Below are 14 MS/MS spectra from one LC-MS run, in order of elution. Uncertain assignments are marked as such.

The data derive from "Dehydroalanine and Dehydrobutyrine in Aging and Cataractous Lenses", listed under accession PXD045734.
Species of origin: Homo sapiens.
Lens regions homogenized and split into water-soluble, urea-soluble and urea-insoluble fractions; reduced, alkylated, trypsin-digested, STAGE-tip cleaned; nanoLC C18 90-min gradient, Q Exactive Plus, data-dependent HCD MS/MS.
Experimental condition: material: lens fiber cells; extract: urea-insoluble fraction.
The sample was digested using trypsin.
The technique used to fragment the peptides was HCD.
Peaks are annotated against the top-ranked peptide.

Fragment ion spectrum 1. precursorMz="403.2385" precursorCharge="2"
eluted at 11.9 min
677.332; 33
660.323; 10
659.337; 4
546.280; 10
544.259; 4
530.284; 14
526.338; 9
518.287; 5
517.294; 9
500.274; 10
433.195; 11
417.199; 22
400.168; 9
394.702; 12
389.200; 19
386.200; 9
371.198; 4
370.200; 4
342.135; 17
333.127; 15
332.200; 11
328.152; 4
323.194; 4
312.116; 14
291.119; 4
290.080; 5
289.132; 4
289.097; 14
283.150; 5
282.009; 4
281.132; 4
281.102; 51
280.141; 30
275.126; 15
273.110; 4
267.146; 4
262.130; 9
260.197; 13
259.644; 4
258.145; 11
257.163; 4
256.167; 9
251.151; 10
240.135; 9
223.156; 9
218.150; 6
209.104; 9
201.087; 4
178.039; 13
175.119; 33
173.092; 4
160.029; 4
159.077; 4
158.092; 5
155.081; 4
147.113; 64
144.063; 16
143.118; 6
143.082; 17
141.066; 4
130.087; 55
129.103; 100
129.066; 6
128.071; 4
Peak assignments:
147.113 → y1 +K
260.197 → y2 +I
526.338 → y4 +H[+15.9949]I
332.200 → y5^2+ +H
143.082 → b2 +AA
280.141 → b3 +H
433.195 → b4 +H[+15.9949]
546.280 → b5 +I
129.103 → y1-18
130.087 → y1-17
262.130 → b3-18
518.287 → a5
Sequence: AAHH[+15.9949]IIK
Match confidence: 50%

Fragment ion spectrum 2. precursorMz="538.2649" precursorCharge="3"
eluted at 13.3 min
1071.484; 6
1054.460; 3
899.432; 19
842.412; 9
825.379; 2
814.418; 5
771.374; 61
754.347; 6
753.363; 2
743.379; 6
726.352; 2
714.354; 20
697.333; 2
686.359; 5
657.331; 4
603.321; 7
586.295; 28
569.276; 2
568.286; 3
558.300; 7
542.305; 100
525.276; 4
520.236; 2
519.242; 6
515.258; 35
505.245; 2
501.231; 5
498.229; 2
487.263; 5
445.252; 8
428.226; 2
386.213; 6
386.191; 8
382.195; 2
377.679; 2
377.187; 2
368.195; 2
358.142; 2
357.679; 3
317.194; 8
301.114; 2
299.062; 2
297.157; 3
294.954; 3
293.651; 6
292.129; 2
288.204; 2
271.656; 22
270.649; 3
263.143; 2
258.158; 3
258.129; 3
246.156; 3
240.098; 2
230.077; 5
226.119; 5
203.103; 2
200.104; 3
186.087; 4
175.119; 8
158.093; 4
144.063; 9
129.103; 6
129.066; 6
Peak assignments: no ion series assigned
Sequence: none found

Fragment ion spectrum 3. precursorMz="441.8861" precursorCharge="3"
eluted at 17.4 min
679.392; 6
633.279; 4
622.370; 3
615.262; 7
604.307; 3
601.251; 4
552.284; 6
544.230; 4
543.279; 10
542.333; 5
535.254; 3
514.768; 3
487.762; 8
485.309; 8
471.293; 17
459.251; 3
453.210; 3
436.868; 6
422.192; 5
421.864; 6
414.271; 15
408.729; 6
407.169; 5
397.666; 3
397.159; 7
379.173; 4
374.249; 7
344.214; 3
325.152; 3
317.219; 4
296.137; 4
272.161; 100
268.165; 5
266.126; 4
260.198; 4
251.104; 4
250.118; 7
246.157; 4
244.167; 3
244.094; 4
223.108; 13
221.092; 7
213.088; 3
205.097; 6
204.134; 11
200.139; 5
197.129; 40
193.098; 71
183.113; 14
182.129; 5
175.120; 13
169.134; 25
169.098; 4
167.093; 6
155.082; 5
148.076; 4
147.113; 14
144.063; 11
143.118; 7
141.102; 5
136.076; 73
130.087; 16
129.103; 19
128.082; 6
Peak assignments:
147.113 → y1 +K
260.198 → y2 +L
317.219 → y3 +G
414.271 → y4 +P
485.309 → y5 +A
679.392 → y6 +H[+57.0215]
408.729 → y7^2+ +H
487.762 → y9^2+ +TG
552.284 → y10^2+ +E
221.092 → b2 +GY
129.103 → y1-18
130.087 → y1-17
543.279 → y10-18^2+
193.098 → a2
268.165 → internal PGL
296.137 → internal TGH
136.076 → imm(Y)
Sequence: GYETGHH[+57.0215]APGLK
Match confidence: 50%
Other contenders: GYETGH[+57.0215]HAPGLK 20%
The site of the modification is ambiguous.

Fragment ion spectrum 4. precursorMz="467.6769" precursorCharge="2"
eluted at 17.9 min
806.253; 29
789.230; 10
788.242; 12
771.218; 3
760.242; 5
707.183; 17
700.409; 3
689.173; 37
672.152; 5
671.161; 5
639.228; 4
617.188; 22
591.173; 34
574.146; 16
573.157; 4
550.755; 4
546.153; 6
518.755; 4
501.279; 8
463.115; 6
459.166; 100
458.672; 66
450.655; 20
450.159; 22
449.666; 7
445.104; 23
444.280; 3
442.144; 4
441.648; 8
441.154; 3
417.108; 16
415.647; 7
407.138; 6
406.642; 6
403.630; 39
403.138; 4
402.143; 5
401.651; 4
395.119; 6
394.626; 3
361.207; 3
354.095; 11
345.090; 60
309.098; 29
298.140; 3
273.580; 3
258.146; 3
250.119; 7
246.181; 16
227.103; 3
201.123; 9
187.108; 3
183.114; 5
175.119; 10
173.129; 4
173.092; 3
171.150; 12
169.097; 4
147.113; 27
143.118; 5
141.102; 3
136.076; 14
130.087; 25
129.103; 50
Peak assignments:
147.113 → y1 +K
246.181 → y2 +V
361.207 → y3 +D
445.104 → b3 +NYE[+37.9469]
574.146 → b4 +E
689.173 → b5 +D
788.242 → b6 +V
129.103 → y1-18
130.087 → y1-17
639.228 → y5-18
401.651 → y6-18^2+
402.143 → y6-17^2+
671.161 → b5-18
672.152 → b5-17
771.218 → b6-17
250.119 → a2
417.108 → a3
546.153 → a4
760.242 → a6
458.672 → precursor-18^2+
459.166 → precursor-17^2+
136.076 → imm(Y)
Sequence: NYEEDVK with a calcium ion in place of two protons (+37.947 Da); the site is not settled
Match confidence: 90%

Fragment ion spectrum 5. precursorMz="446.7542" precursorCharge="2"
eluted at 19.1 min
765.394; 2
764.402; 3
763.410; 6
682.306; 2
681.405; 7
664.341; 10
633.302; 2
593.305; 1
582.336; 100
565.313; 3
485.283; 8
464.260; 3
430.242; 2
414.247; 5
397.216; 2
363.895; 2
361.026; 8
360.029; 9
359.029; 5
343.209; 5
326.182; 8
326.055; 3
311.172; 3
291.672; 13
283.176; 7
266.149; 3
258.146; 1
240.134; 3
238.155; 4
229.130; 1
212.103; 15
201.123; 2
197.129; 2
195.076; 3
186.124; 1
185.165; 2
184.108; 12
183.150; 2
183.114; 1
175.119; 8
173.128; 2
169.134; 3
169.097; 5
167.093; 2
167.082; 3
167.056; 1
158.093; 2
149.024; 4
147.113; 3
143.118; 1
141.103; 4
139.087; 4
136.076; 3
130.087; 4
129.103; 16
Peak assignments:
175.119 → y1 +R
343.209 → y3 +PA
414.247 → y4 +A
485.283 → y5 +A
582.336 → y6 +P
291.672 → y6^2+
681.405 → y7 +V
212.103 → b2 +[+57.0215]-GP
311.172 → b3 +V
158.093 → y1-17
229.130 → y2-17
326.182 → y3-17
397.216 → y4-17
565.313 → y6-17
184.108 → a2
283.176 → a3
141.103 → internal PA-28
169.097 → internal PA
169.134 → internal PV-28
197.129 → internal PV
240.134 → internal PAA
Sequence: [+57.0215]-GPVPAAPAR
Match confidence: 70%

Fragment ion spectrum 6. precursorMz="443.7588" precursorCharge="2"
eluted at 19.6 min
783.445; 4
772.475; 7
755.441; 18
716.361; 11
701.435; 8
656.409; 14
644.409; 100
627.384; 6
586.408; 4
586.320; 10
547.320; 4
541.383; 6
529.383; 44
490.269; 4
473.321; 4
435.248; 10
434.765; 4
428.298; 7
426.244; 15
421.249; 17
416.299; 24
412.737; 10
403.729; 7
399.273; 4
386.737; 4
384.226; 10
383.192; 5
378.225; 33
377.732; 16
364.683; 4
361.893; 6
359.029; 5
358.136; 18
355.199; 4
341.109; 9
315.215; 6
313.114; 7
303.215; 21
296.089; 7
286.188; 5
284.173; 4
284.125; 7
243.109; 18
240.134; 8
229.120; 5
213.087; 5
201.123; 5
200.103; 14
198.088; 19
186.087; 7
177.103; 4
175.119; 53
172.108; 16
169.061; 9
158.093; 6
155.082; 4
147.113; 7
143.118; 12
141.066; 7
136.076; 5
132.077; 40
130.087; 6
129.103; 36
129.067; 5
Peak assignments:
175.119 → y1 +R
303.215 → y2 +K
416.299 → y3 +L
529.383 → y4 +L
644.409 → y5 +D
772.475 → y6 +Q
386.737 → y6^2+
243.109 → b2 +[+57.0215]-GQ
358.136 → b3 +D
158.093 → y1-17
286.188 → y2-17
399.273 → y3-17
627.384 → y5-17
755.441 → y6-17
377.732 → y6-18^2+
378.225 → y6-17^2+
341.109 → b3-17
435.248 → precursor-17^2+
201.123 → internal DL-28
229.120 → internal DL
Sequence: [+57.0215]-GQDLLKR
Match confidence: 90%
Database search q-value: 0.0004

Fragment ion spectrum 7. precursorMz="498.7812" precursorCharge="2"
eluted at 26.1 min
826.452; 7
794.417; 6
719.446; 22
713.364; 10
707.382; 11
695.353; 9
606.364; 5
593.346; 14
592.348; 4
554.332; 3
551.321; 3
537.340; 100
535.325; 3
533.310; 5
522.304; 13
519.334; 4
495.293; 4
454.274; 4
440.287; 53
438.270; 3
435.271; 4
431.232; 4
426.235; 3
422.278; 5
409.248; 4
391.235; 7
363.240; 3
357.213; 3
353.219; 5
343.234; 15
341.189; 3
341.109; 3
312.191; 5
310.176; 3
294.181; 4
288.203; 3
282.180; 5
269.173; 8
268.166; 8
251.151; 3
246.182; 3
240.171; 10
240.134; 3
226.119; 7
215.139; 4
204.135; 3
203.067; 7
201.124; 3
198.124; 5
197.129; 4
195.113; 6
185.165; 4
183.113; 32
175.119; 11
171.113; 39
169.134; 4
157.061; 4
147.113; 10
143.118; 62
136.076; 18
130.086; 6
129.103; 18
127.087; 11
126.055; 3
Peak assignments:
147.113 → y1 +K
246.182 → y2 +V
343.234 → y3 +P
440.287 → y4 +P
713.364 → y6 +C[+57.0215]P[+15.9949]
826.452 → y7 +L
171.113 → b2 +AV
129.103 → y1-18
130.086 → y1-17
422.278 → y4-18
143.118 → a2
294.181 → internal PPV
Sequence: AVLC[+57.0215]P[+15.9949]PPVK
Match confidence: 60%

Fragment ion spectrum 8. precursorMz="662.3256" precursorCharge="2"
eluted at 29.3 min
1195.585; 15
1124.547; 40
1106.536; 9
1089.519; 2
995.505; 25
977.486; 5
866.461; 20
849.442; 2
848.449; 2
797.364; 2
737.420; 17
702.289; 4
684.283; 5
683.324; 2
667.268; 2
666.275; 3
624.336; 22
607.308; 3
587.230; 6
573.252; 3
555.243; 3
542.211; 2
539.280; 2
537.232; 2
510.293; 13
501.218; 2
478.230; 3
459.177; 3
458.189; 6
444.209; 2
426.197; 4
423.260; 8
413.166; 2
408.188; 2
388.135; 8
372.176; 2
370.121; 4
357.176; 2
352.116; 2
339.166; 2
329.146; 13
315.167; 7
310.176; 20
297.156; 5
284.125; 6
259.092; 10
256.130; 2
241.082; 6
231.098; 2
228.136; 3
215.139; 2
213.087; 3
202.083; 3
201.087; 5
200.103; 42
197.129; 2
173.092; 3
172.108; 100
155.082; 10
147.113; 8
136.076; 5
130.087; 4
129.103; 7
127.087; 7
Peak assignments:
147.113 → y1 +K
310.176 → y2 +Y
423.260 → y3 +L
510.293 → y4 +S
624.336 → y5 +N
737.420 → y6 +I
866.461 → y7 +E
995.505 → y8 +E
1124.547 → y9 +E
1195.585 → y10 +A
200.103 → b2 +[+57.0215]-AA
329.146 → b3 +E
458.189 → b4 +E
587.230 → b5 +E
129.103 → y1-18
130.087 → y1-17
607.308 → y5-17
848.449 → y7-18
849.442 → y7-17
977.486 → y8-18
1106.536 → y9-18
172.108 → a2
173.092 → internal AE-28
201.087 → internal AE
202.083 → internal NS
228.136 → internal IN
231.098 → internal EE-28
241.082 → internal EE-18
259.092 → internal EE
297.156 → internal INS-18
315.167 → internal INS
339.166 → internal EIN-18
357.176 → internal EIN
372.176 → internal EEI
388.135 → internal EEE
444.209 → internal EINS
478.230 → internal NSLY
501.218 → internal EEEI
136.076 → imm(Y)
Sequence: [+57.0215]-AAEEEINSLYK
Match confidence: 85%
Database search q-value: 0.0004

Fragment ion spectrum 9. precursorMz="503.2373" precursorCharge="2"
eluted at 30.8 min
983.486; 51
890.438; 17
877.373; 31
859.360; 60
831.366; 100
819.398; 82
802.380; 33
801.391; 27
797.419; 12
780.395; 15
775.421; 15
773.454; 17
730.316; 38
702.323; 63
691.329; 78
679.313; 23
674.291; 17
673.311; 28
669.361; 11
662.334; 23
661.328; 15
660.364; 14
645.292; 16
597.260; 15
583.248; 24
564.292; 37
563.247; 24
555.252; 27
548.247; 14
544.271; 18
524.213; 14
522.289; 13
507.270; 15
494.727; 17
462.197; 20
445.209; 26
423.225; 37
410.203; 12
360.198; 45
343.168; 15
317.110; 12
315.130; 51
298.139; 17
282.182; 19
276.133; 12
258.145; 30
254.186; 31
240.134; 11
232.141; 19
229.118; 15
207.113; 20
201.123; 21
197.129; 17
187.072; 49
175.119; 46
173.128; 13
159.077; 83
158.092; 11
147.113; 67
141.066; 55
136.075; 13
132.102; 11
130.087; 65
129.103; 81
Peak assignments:
147.113 → y1 +K
298.139 → y2 +E[+21.9819]
445.209 → y3 +F
544.271 → y4 +V
691.329 → y5 +F
819.398 → y6 +Q
410.203 → y6^2+
187.072 → b2 +GE
315.130 → b3 +Q
462.197 → b4 +F
859.360 → b7 +VFE[+21.9819]
129.103 → y1-18
130.087 → y1-17
801.391 → y6-18
802.380 → y6-17
159.077 → a2
831.366 → a7
494.727 → precursor-17^2+
Sequence: GEQFVFEK, carrying a sodium ion in place of a proton (+21.982 Da) at an undetermined site
Match confidence: 90%

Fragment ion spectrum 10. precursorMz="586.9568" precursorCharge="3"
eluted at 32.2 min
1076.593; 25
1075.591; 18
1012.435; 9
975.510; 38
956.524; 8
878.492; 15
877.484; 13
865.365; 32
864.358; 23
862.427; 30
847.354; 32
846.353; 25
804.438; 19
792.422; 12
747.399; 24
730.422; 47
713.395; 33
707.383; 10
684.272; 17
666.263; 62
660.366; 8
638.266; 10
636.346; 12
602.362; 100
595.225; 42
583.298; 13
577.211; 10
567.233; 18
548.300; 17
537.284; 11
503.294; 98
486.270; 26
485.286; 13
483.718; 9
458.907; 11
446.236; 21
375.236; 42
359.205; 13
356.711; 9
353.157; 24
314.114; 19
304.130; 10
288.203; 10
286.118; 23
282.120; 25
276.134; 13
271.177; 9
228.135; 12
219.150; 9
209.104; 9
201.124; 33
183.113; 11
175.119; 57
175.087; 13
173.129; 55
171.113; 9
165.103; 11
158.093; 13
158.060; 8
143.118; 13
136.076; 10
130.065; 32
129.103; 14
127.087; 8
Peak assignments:
175.119 → y1 +R
288.203 → y2 +I
375.236 → y3 +S
503.294 → y4 +Q
602.362 → y5 +V
730.422 → y6 +Q
877.484 → y7 +F
1075.591 → y9 +PT
684.272 → b6
158.093 → y1-17
271.177 → y2-17
485.286 → y4-18
486.270 → y4-17
713.395 → y6-17
356.711 → y6-18^2+
314.114 → b2-18
595.225 → b5-18
666.263 → b6-18
864.358 → b8-18
304.130 → a2
173.129 → internal SI-28
183.113 → internal SI-18
201.124 → internal SI
209.104 → internal HA
228.135 → internal QV
276.134 → internal FQ
282.120 → internal GSH
353.157 → internal GSHA
Sequence: EW[+15.9949]GSHAPTFQVQSIR
Match confidence: 70%
Other contenders: EWGSH[+15.9949]APTFQVQSIR 5%
The site of the modification is ambiguous.

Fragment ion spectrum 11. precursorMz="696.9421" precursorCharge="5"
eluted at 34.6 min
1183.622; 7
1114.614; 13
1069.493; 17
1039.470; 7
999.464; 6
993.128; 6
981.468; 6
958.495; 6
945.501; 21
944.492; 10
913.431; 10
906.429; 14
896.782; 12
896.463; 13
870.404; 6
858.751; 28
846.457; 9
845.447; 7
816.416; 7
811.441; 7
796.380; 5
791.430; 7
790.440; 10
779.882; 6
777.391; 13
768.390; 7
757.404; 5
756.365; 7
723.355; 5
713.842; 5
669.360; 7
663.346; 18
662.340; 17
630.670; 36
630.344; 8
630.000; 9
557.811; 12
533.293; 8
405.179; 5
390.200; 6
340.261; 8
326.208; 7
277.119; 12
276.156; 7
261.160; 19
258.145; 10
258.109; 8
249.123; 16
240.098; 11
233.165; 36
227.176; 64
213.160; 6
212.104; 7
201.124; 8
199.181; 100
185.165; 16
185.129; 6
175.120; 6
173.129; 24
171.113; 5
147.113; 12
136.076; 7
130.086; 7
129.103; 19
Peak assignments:
147.113 → y1 +K
276.156 → y2 +E
533.293 → y5 +TGV
662.340 → y6 +E
790.440 → y7 +K
1114.614 → y10 +PNL
557.811 → y10^2+
779.882 → y14^2+
227.176 → b2 +II
340.261 → b3 +I
129.103 → y1-18
130.086 → y1-17
258.145 → y2-18
199.181 → a2
405.179 → internal FEQ
Sequence: IIIFEQENFQGHSHELNGP[+15.9949]C[+57.0215]PNLKETGVEK
Match confidence: 20%
Other contenders: IIIFEQENFQGH[+15.9949]SHELNGPC[+57.0215]PNLKETGVEK 10%; IIIFEQENFQGHSH[+15.9949]ELNGPC[+57.0215]PNLKETGVEK 10%
The site of the modification is ambiguous.

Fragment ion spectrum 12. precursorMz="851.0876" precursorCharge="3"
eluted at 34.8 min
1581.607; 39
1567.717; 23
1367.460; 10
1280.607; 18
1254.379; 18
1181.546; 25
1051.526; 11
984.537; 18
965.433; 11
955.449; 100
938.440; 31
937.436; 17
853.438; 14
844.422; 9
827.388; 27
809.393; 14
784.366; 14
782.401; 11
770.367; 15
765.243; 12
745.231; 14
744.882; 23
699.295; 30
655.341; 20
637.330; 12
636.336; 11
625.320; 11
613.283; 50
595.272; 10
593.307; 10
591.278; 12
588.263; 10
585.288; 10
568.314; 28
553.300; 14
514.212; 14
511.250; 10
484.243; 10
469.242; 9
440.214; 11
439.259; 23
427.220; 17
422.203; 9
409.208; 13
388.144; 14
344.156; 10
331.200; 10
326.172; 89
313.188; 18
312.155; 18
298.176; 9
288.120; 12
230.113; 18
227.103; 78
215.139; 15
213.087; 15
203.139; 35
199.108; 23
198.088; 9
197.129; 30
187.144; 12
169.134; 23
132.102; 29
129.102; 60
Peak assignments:
132.102 → y1 +L
203.139 → y2 +A
331.200 → y3 +Q
984.537 → y9
469.242 → b5
568.314 → b6 +V
655.341 → b7 +S
770.367 → b8 +N[+0.9840]
827.388 → b9 +G
955.449 → b10 +Q
1181.546 → b12 +PE
591.278 → b12^2+
1280.607 → b13 +V
1567.717 → b16 +TGE
784.366 → b16^2+
313.188 → y3-18
637.330 → b7-18
937.436 → b10-18
938.440 → b19-17^2+
288.120 → internal TGE
312.155 → internal PDV
326.172 → internal PEV
344.156 → internal NTQ
388.144 → internal SN[+0.9840]GQ
427.220 → internal PEVT
439.259 → internal PVEL
484.243 → internal PEVTG
514.212 → internal PDVSN[+0.9840]
553.300 → internal PVELN
613.283 → internal PEVTGE
Sequence: GAKPDVSN[+0.9840]GQPEVTGEPVELNTQAL
Match confidence: 99%
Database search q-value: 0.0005

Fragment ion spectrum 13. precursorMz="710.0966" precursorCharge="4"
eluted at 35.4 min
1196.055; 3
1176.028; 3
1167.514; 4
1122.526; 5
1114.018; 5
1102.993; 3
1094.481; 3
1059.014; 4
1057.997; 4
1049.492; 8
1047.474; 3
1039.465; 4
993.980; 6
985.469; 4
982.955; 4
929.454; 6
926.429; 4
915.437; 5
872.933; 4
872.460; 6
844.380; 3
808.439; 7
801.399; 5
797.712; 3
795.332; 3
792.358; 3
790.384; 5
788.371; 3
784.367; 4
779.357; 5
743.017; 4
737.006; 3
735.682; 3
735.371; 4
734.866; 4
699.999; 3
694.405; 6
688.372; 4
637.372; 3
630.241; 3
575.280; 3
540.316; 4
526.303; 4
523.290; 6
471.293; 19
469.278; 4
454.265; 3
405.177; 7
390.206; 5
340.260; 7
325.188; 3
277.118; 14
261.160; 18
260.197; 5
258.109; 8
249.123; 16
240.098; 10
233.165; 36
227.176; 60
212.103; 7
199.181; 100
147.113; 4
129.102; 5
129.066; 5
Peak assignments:
147.113 → y1 +K
260.197 → y2 +L
471.293 → y4 +PN
801.399 → y7 +GP[+15.9949]C[+57.0215]
915.437 → y8 +N
788.371 → y14^2+
982.955 → y17^2+ +NFQ
1047.474 → y18^2+ +E
1176.028 → y20^2+ +EQ
227.176 → b2 +II
340.260 → b3 +I
129.102 → y1-18
454.265 → y4-17
1102.993 → y19-17^2+
1167.514 → y20-17^2+
199.181 → a2
212.103 → internal PN
233.165 → internal IF-28
240.098 → internal EQ-18
249.123 → internal FE-28
258.109 → internal EQ
261.160 → internal IF
277.118 → internal FE
325.188 → internal PNL
390.206 → internal IFE
405.177 → internal FEQ
Sequence: IIIFEQENFQGHSHELNGP[+15.9949]C[+57.0215]PNLK
Match confidence: 40%

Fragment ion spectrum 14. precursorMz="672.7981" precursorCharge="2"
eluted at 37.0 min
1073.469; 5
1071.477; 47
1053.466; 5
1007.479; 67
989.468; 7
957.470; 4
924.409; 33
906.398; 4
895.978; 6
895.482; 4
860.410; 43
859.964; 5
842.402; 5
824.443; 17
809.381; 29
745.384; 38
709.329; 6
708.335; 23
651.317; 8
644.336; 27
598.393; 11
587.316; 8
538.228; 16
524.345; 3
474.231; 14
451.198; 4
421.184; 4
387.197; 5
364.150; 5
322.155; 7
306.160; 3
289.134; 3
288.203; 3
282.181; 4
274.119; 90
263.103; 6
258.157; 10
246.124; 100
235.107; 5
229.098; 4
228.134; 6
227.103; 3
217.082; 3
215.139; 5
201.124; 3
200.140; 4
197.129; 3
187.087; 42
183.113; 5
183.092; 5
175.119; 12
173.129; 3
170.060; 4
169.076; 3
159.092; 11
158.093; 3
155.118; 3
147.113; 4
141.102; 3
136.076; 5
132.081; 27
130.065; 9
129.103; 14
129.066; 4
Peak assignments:
175.119 → y1 +R
322.155 → y2 +M[+15.9949]
451.198 → y3 +E
538.228 → y4 +S
651.317 → y5 +L
708.335 → y6 +G
809.381 → y7 +T
924.409 → y8 +D
1071.477 → y9 +F
274.119 → b2 +SW
421.184 → b3 +F
158.093 → y1-17
258.157 → y2-64
387.197 → y3-64
474.231 → y4-64
587.316 → y5-64
644.336 → y6-64
745.384 → y7-64
860.410 → y8-64
906.398 → y8-18
1007.479 → y9-64
1053.466 → y9-18
246.124 → a2
173.129 → internal LS-28
183.113 → internal LS-18
201.124 → internal LS
217.082 → internal DT
235.107 → internal FD-28
263.103 → internal FD
364.150 → internal FDT
159.092 → imm(W)
Sequence: SWFDTGLSEM[+15.9949]R
Match confidence: 99%
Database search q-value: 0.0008